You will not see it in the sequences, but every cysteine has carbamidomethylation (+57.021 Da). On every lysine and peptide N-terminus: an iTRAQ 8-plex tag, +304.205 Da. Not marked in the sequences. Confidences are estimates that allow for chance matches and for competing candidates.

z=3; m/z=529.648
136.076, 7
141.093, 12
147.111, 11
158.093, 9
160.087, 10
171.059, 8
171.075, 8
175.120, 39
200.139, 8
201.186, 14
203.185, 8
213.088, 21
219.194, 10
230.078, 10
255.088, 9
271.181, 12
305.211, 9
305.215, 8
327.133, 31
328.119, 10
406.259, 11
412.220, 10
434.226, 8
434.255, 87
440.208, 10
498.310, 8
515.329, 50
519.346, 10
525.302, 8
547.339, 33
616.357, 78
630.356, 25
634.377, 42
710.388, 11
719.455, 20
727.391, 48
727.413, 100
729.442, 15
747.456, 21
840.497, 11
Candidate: EISLLPDNLLR
Confidence: 99%
Other contenders: none close
Formula: C64[13C]7H123N18[15N]O21
Theoretical neutral mass: 1585.9346 Da
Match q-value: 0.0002
Source protein: [Pyruvate dehydrogenase (acetyl-transferring)] kinase isozyme 1, mitochondrial (Pdk1, Q8BFP9)
Residues: 93-103
Neutral mass: 1585.922 Da
Peak annotations: y6 = 727.413 | b1 = 434.255 | b3-H2O = 616.357 | y4 = 515.329 | b3 = 634.377 | y1 = 175.120 | b2 = 547.339 | internal PDN = 327.133 | y5 = 630.356 | b4 = 747.456 | internal PD = 213.088 | b4-H2O = 729.442 | y2-NH3 = 271.181 | a1 = 406.259 | y7 = 840.497 | y6-NH3 = 710.388 | internal DN = 230.078 | a2 = 519.346 | cleaved tag = 305.211 | y1-NH3 = 158.093 | y4-NH3 = 498.310

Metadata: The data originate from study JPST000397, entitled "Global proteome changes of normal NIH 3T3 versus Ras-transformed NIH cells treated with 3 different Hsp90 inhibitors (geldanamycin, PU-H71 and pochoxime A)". Organism: Mus musculus. Recorded for this sample: material: cultured fibroblast cells; time: 24 h treatment; medium: DMEM with 10% fetal bovine serum; mixed in run: normal NIH-3T3 and Ras-transformed NIH-3T3 cells treated with vehicle (DMSO), geldanamycin, PU-H71 or pochoxime A. Enzyme used for proteolysis: trypsin. MS used: TripleTOF 5600.